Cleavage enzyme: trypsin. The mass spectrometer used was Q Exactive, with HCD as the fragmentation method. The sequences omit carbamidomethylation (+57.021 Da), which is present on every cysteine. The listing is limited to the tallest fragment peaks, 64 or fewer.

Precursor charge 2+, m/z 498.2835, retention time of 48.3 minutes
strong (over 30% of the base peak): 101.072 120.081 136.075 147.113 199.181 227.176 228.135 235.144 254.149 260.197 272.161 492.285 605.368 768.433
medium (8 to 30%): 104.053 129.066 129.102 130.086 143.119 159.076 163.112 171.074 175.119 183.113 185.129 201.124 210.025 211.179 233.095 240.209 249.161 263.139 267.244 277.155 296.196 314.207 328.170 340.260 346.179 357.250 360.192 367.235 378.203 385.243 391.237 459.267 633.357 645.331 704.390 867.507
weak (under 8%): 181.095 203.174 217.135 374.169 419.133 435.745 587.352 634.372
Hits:
  GAVYLTMLK 99%
Formula: C46H78N10O12S; Monoisotopic mass: 994.5521 Da; Precursor error: +0.3 ppm; Matched intensity: 47%; Bond coverage: 7 of 8; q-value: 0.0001; Observed mass: 994.552 Da
Interpreted peaks: y6 768.433; immonium Y 136.075; y5 605.368; y4 492.285; y1 147.113; b3 228.135; y2 260.197; a2 101.072; internal-YLT 378.203; b2 129.066; internal-LTM 346.179; y3 391.237; y1-H2O 129.102; internal-YLT-H2O 360.192; y7 867.507; internal-LTM-H2O 328.170; y1-NH3 130.086; internal-LTML 459.267; immonium M 104.053